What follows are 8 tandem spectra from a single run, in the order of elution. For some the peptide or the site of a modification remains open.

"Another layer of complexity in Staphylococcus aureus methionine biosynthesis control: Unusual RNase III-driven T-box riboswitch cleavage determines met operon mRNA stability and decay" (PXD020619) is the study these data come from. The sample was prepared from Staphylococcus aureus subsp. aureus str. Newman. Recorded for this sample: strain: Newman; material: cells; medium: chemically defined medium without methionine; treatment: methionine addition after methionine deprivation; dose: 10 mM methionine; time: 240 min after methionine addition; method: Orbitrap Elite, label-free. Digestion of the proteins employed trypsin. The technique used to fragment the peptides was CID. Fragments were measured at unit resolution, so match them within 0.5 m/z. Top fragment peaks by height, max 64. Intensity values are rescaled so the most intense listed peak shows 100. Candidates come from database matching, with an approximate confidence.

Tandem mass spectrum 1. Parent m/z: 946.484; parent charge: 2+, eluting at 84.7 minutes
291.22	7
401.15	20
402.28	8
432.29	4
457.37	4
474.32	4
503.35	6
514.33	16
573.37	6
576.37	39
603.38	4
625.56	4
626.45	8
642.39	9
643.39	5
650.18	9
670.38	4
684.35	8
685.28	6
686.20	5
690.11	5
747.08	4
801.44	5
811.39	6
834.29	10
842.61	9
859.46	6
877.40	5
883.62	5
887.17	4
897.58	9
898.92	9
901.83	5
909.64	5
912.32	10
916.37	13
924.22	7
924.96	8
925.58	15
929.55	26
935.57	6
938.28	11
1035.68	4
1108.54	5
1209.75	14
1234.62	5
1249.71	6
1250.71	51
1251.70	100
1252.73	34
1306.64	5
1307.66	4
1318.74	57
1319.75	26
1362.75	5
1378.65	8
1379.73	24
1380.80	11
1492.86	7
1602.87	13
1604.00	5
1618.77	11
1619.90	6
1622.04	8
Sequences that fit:
- (+57.02)-TLEIQPQQNVYMVSGK | tentative
Fragment matches:
291.22	7	y3
401.15	20	b3
402.28	8	unknown
432.29	4	unknown
457.37	4	unknown
474.32	4	unknown
503.35	6	y5-H2O
514.33	16	b4
573.37	6	unknown
576.37	39	unknown
603.38	4	unknown
625.56	4	unknown
626.45	8	unknown
642.39	9	b5
643.39	5	b5 isotope
650.18	9	unknown
670.38	4	unknown
684.35	8	y6
685.28	6	unknown
686.20	5	unknown
690.11	5	y12++
747.08	4	unknown
801.44	5	unknown
811.39	6	unknown
834.29	10	unknown
842.61	9	unknown
859.46	6	unknown
877.40	5	unknown
883.62	5	unknown
887.17	4	unknown
897.58	9	y8
898.92	9	unknown
901.83	5	unknown
909.64	5	unknown
912.32	10	unknown
916.37	13	unknown
924.22	7	unknown
924.96	8	unknown
925.58	15	unknown
929.55	26	unknown
935.57	6	unknown
938.28	11	unknown
1035.68	4	unknown
1108.54	5	unknown
1209.75	14	unknown
1234.62	5	unknown
1249.71	6	unknown
1250.71	51	y11
1251.70	100	unknown
1252.73	34	unknown
1306.64	5	unknown
1307.66	4	unknown
1318.74	57	unknown
1319.75	26	unknown
1362.75	5	unknown
1378.65	8	y12
1379.73	24	unknown
1380.80	11	unknown
1492.86	7	unknown
1602.87	13	y14-H2O
1604.00	5	y14-H2O isotope
1618.77	11	unknown
1619.90	6	unknown
1622.04	8	unknown

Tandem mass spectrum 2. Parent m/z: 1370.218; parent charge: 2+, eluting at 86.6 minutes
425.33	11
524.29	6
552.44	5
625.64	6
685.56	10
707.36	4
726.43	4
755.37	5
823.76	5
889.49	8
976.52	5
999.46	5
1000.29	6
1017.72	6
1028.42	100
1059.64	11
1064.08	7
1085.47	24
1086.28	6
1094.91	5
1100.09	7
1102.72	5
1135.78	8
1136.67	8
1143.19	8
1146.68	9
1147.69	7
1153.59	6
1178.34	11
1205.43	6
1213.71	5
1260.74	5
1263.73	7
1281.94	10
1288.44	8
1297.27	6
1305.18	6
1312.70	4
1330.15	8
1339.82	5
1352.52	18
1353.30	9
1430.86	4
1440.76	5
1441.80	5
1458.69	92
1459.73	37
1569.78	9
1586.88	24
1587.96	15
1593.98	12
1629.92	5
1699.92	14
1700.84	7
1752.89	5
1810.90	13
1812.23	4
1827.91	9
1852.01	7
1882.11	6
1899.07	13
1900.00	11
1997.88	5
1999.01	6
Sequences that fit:
- LTVAANN(+0.98)GVAQIKPTNSGLYTTVYDK | good
Chemical formula: C121H195N31O41
Residues whose order the peaks leave open: L1-V3, A5-N6, G8-V9, P14-T15, G18-L19, Y24-D25
Fragment matches:
425.33	11	y3
524.29	6	y4
552.44	5	b6-H2O
625.64	6	unknown
685.56	10	b7
707.36	4	unknown
726.43	4	y6
755.37	5	unknown
823.76	5	unknown
889.49	8	y7
976.52	5	unknown
999.46	5	unknown
1000.29	6	unknown
1017.72	6	unknown
1028.42	100	y19++
1059.64	11	y9
1064.08	7	unknown
1085.47	24	y20++
1086.28	6	unknown
1094.91	5	unknown
1100.09	7	unknown
1102.72	5	unknown
1135.78	8	b12-H2O
1136.67	8	b12-NH3
1143.19	8	unknown
1146.68	9	y10
1147.69	7	y10 isotope
1153.59	6	b12
1178.34	11	y22++
1205.43	6	unknown
1213.71	5	y23++
1260.74	5	y11
1263.73	7	unknown
1281.94	10	b13
1288.44	8	unknown
1297.27	6	b25++
1305.18	6	unknown
1312.70	4	unknown
1330.15	8	unknown
1339.82	5	unknown
1352.52	18	unknown
1353.30	9	unknown
1430.86	4	unknown
1440.76	5	y13-H2O
1441.80	5	y13-NH3
1458.69	92	y13
1459.73	37	y13 isotope
1569.78	9	y14-NH3
1586.88	24	y14
1587.96	15	y14 isotope
1593.98	12	b16
1629.92	5	unknown
1699.92	14	y15
1700.84	7	y15 isotope
1752.89	5	unknown
1810.90	13	unknown
1812.23	4	unknown
1827.91	9	y16
1852.01	7	unknown
1882.11	6	y17-NH3
1899.07	13	y17
1900.00	11	y17 isotope
1997.88	5	unknown
1999.01	6	unknown

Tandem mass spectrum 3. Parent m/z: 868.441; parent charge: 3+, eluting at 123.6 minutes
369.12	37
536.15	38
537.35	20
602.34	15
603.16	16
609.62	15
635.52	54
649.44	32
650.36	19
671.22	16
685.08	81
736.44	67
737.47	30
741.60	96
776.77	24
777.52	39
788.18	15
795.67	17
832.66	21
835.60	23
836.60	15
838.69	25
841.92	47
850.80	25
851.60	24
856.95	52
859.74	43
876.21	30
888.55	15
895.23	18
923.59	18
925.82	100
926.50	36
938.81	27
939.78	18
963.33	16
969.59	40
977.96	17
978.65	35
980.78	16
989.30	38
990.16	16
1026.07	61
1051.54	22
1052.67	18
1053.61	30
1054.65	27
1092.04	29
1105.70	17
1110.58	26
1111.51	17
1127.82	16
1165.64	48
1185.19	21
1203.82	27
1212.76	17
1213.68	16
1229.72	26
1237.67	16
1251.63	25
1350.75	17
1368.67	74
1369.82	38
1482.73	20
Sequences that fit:
- (+57.02)-FVEAQHSENLGVIAESVSLNFQK | speculative
- FVEAQH(+57.02)SENLGVIAESVSLNFQK | speculative
These differ only in where the modification sits.
Fragment matches (best match):
369.12	37	unknown
536.15	38	y4
537.35	20	unknown
602.34	15	unknown
603.16	16	unknown
609.62	15	unknown
635.52	54	b11++
649.44	32	y5
650.36	19	unknown
671.22	16	unknown
685.08	81	b12++
736.44	67	y6
737.47	30	y6 isotope
741.60	96	b13++
776.77	24	b14++
777.52	39	unknown
788.18	15	unknown
795.67	17	unknown
832.66	21	b15-H2O++
835.60	23	y7
836.60	15	y7 isotope
838.69	25	unknown
841.92	47	unknown
850.80	25	unknown
851.60	24	unknown
856.95	52	unknown
859.74	43	unknown
876.21	30	unknown
888.55	15	unknown
895.23	18	unknown
923.59	18	unknown
925.82	100	unknown
926.50	36	unknown
938.81	27	unknown
939.78	18	unknown
963.33	16	unknown
969.59	40	unknown
977.96	17	unknown
978.65	35	unknown
980.78	16	unknown
989.30	38	unknown
990.16	16	unknown
1026.07	61	unknown
1051.54	22	y9
1052.67	18	y9 isotope
1053.61	30	unknown
1054.65	27	unknown
1092.04	29	b20++
1105.70	17	unknown
1110.58	26	unknown
1111.51	17	unknown
1127.82	16	unknown
1165.64	48	unknown
1185.19	21	unknown
1203.82	27	unknown
1212.76	17	b10
1213.68	16	b10 isotope
1229.72	26	unknown
1237.67	16	unknown
1251.63	25	b11-H2O
1350.75	17	b12-H2O
1368.67	74	b12
1369.82	38	b12 isotope
1482.73	20	unknown

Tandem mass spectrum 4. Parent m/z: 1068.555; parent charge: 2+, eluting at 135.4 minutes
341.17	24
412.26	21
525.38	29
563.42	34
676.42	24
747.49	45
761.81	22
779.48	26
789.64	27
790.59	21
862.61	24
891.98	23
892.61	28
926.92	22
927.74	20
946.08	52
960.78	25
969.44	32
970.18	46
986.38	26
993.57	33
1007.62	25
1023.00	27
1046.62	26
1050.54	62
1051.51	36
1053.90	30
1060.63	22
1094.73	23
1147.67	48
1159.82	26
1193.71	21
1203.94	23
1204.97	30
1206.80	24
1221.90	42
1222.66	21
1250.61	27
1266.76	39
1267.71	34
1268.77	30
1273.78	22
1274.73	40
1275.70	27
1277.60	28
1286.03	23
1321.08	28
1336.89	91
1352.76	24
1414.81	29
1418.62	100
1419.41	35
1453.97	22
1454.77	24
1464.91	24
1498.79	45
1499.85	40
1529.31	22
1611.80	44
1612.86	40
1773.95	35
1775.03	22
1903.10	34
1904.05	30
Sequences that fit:
- (+57.02)-ILGAILFEQTMDREVESK | fair
Fragment matches:
341.17	24	b3
412.26	21	b4
525.38	29	b5
563.42	34	unknown
676.42	24	y11++
747.49	45	y6
761.81	22	unknown
779.48	26	unknown
789.64	27	unknown
790.59	21	unknown
862.61	24	y7
891.98	23	unknown
892.61	28	unknown
926.92	22	unknown
927.74	20	unknown
946.08	52	unknown
960.78	25	unknown
969.44	32	unknown
970.18	46	unknown
986.38	26	unknown
993.57	33	y8
1007.62	25	unknown
1023.00	27	unknown
1046.62	26	unknown
1050.54	62	unknown
1051.51	36	unknown
1053.90	30	unknown
1060.63	22	unknown
1094.73	23	y9
1147.67	48	unknown
1159.82	26	unknown
1193.71	21	unknown
1203.94	23	unknown
1204.97	30	unknown
1206.80	24	unknown
1221.90	42	unknown
1222.66	21	y10
1250.61	27	unknown
1266.76	39	unknown
1267.71	34	unknown
1268.77	30	unknown
1273.78	22	unknown
1274.73	40	b11
1275.70	27	b11 isotope
1277.60	28	unknown
1286.03	23	unknown
1321.08	28	unknown
1336.89	91	unknown
1352.76	24	unknown
1414.81	29	unknown
1418.62	100	unknown
1419.41	35	unknown
1453.97	22	unknown
1454.77	24	unknown
1464.91	24	unknown
1498.79	45	y12
1499.85	40	y12 isotope
1529.31	22	unknown
1611.80	44	y13
1612.86	40	y13 isotope
1773.95	35	b15
1775.03	22	b15 isotope
1903.10	34	b16
1904.05	30	b16 isotope

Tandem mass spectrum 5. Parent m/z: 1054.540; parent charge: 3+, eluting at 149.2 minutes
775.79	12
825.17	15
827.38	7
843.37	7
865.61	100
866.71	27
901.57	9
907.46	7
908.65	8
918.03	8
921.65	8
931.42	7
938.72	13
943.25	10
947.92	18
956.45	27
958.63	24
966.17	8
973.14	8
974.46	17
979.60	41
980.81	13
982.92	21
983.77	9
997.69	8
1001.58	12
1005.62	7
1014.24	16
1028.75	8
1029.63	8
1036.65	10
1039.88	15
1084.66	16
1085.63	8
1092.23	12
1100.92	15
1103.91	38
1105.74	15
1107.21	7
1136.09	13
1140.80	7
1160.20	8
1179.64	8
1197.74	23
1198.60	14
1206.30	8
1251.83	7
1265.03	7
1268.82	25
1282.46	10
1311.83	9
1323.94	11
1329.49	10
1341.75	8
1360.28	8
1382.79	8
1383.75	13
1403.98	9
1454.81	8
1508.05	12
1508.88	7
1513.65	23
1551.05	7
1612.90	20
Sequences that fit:
- SQFM(+15.99)DFAIQLANMVQGQTGVNPPVGAVVVK | tentative
- SQFMDYAIQLANMVQGQTGVNPPVGAVVVK | speculative
More than one sequence is compatible with the scan.
Fragment matches (best match):
775.79	12	y16++
825.17	15	y17++
827.38	7	unknown
843.37	7	b7
865.61	100	y9
866.71	27	y9 isotope
901.57	9	unknown
907.46	7	unknown
908.65	8	unknown
918.03	8	unknown
921.65	8	unknown
931.42	7	unknown
938.72	13	unknown
943.25	10	unknown
947.92	18	y19++
956.45	27	b8
958.63	24	unknown
966.17	8	unknown
973.14	8	unknown
974.46	17	unknown
979.60	41	y10
980.81	13	unknown
982.92	21	unknown
983.77	9	unknown
997.69	8	unknown
1001.58	12	unknown
1005.62	7	unknown
1014.24	16	b18++
1028.75	8	unknown
1029.63	8	unknown
1036.65	10	unknown
1039.88	15	y21++
1084.66	16	b9
1085.63	8	b9 isotope
1092.23	12	b20++
1100.92	15	unknown
1103.91	38	y22++
1105.74	15	unknown
1107.21	7	unknown
1136.09	13	unknown
1140.80	7	unknown
1160.20	8	y23++
1179.64	8	b10-H2O
1197.74	23	b10 or b22++
1198.60	14	unknown
1206.30	8	unknown
1251.83	7	b11-NH3
1265.03	7	unknown
1268.82	25	b11
1282.46	10	unknown
1311.83	9	unknown
1323.94	11	unknown
1329.49	10	unknown
1341.75	8	unknown
1360.28	8	unknown
1382.79	8	b12
1383.75	13	unknown
1403.98	9	unknown
1454.81	8	unknown
1508.05	12	unknown
1508.88	7	unknown
1513.65	23	b13
1551.05	7	unknown
1612.90	20	b14

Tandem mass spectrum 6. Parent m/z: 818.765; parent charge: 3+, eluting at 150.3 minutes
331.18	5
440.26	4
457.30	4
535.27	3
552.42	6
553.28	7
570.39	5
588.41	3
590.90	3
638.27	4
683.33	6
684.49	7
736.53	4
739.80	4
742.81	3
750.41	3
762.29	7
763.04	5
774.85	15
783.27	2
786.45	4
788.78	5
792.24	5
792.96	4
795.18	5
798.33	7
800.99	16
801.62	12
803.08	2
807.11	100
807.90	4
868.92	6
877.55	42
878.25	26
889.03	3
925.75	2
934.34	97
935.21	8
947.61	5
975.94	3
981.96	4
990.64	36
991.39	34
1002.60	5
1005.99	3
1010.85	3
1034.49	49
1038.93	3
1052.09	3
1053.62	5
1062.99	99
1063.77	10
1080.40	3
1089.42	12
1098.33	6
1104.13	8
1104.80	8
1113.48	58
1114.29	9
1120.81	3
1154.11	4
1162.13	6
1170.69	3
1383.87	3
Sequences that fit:
- NN(+0.98)TGSLIETYQIFLNKLEDLK | tentative
- NNTGSLIETYQIFLN(+0.98)KLEDLK | speculative
- N(+0.98)NTGSLIETYQIFLNKLEDLK | speculative
- NNTGSLIETYQ(+0.98)IFLNKLEDLK | speculative
These differ only in where the modification sits.
Protein: Phosphoribosylaminoimidazole-succinocarboxamide synthase (purC, A6QFS5)
Fragment matches (best match):
331.18	5	b3
440.26	4	unknown
457.30	4	unknown
535.27	3	unknown
552.42	6	unknown
553.28	7	unknown
570.39	5	unknown
588.41	3	b6
590.90	3	unknown
638.27	4	unknown
683.33	6	b7-H2O
684.49	7	unknown
736.53	4	unknown
739.80	4	unknown
742.81	3	unknown
750.41	3	unknown
762.29	7	unknown
763.04	5	unknown
774.85	15	y20-H2O+++
783.27	2	unknown
786.45	4	unknown
788.78	5	unknown
792.24	5	unknown
792.96	4	unknown
795.18	5	unknown
798.33	7	unknown
800.99	16	unknown
801.62	12	unknown
803.08	2	unknown
807.11	100	unknown
807.90	4	unknown
868.92	6	unknown
877.55	42	y14++
878.25	26	unknown
889.03	3	unknown
925.75	2	unknown
934.34	97	y15++
935.21	8	unknown
947.61	5	unknown
975.94	3	unknown
981.96	4	unknown
990.64	36	y16++
991.39	34	unknown
1002.60	5	unknown
1005.99	3	unknown
1010.85	3	unknown
1034.49	49	y17++
1038.93	3	unknown
1052.09	3	unknown
1053.62	5	unknown
1062.99	99	y18++
1063.77	10	unknown
1080.40	3	unknown
1089.42	12	b19-H2O++ or b19-NH3++
1098.33	6	unknown
1104.13	8	unknown
1104.80	8	unknown
1113.48	58	y19++
1114.29	9	unknown
1120.81	3	unknown
1154.11	4	unknown
1162.13	6	unknown
1170.69	3	y20++
1383.87	3	unknown

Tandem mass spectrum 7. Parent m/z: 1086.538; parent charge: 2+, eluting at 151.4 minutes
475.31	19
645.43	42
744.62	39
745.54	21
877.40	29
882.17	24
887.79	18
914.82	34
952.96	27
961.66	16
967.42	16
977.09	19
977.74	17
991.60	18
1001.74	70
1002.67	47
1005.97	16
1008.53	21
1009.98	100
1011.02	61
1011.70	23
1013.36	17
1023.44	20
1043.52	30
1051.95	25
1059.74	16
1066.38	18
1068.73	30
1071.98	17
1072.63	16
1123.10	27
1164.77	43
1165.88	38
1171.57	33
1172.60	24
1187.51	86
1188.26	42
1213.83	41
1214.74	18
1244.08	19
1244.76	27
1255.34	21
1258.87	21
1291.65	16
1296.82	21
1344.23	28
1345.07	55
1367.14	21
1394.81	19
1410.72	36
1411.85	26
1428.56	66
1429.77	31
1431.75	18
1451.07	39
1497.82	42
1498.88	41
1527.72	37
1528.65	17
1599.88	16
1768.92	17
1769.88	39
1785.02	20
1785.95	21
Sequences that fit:
- (+57.02)-C(+57.02)AVSSLSDMYSGIVAAVGSLK | fair
Fragment matches:
475.31	19	b4
645.43	42	y7
744.62	39	y8
745.54	21	y8 isotope
877.40	29	b8
882.17	24	unknown
887.79	18	unknown
914.82	34	y10
952.96	27	unknown
961.66	16	unknown
967.42	16	unknown
977.09	19	unknown
977.74	17	unknown
991.60	18	unknown
1001.74	70	y11
1002.67	47	y11 isotope
1005.97	16	unknown
1008.53	21	b9
1009.98	100	unknown
1011.02	61	unknown
1011.70	23	unknown
1013.36	17	unknown
1023.44	20	unknown
1043.52	30	unknown
1051.95	25	unknown
1059.74	16	unknown
1066.38	18	unknown
1068.73	30	unknown
1071.98	17	unknown
1072.63	16	unknown
1123.10	27	unknown
1164.77	43	y12
1165.88	38	y12 isotope
1171.57	33	b10
1172.60	24	b10 isotope
1187.51	86	unknown
1188.26	42	unknown
1213.83	41	unknown
1214.74	18	unknown
1244.08	19	unknown
1244.76	27	unknown
1255.34	21	unknown
1258.87	21	unknown
1291.65	16	unknown
1296.82	21	unknown
1344.23	28	unknown
1345.07	55	unknown
1367.14	21	unknown
1394.81	19	unknown
1410.72	36	y14
1411.85	26	y14 isotope
1428.56	66	b13
1429.77	31	unknown
1431.75	18	unknown
1451.07	39	unknown
1497.82	42	y15
1498.88	41	y15 isotope
1527.72	37	b14
1528.65	17	b14 isotope
1599.88	16	unknown
1768.92	17	b17
1769.88	39	unknown
1785.02	20	y18
1785.95	21	y18 isotope

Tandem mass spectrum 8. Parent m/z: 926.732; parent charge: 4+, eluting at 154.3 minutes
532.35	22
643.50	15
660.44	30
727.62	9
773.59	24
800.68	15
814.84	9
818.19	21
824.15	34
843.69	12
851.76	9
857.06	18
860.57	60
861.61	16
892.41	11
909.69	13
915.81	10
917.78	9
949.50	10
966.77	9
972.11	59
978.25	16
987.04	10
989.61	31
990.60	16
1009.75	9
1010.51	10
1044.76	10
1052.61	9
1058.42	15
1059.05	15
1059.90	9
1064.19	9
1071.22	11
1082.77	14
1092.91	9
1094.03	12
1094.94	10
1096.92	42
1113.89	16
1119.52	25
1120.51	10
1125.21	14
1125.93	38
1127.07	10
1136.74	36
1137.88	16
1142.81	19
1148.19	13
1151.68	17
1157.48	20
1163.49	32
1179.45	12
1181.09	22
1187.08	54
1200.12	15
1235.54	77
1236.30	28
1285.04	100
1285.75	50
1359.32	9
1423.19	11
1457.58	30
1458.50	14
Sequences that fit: unassigned